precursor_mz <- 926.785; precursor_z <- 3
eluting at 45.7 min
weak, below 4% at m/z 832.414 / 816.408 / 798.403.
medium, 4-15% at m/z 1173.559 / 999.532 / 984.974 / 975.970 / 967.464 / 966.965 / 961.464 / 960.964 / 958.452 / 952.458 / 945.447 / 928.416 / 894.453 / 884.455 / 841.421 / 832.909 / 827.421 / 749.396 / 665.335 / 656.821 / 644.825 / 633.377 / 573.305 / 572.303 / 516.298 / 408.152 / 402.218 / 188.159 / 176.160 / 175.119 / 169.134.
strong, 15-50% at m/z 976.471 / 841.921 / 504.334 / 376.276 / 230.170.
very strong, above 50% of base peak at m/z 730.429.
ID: (tmt)-GDREEEVERPVSS(ph)PGDPEQK(tmt) [85%]; (tmt)-GDREEEVERPVS(ph)SPGDPEQK(tmt) [15%]
The fragments leave the site open.
Modified residues: a TMT 6/10/11-plex tag on the N-terminus, phosphorylation on S13 and a TMT 6/10/11-plex tag on K20; Matched intensity: 69%; From protein: Zinc finger ZZ-type and EF-hand domain-containing protein 1 (ZZEF1, O43149); Protein's organism: Homo sapiens; Neutral mass: 2777.333 Da
Matched peaks, assuming the first: 376.276 [y1], 504.334 [y2], 633.377 [y3], 730.429 [y4], 999.532 [y7], 402.218 [b2], 816.408 [b5], 945.447 [b6], 1173.559 [b8], 665.335 [b9++], 928.416 [b6-NH3], 656.821 [b9-NH3++], 841.421 [b13-H3PO4++], 975.970 [b16-H3PO4++], 230.170 [whole tag], 841.921 [b13-H3PO4++ 13C], 976.471 [b16-H3PO4++ 13C]

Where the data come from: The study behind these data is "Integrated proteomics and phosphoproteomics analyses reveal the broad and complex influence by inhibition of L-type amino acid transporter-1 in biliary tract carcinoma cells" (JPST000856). The sample originates from Homo sapiens. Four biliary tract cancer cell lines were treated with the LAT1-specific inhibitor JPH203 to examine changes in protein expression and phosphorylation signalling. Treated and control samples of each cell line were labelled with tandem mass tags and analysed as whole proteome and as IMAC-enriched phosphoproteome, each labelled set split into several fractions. The sample: strain: KKU-100; material: biliary tract cancer cells; extract: IMAC phosphopeptide enrichment. Protease for the digest: trypsin. Data acquired on Q Exactive.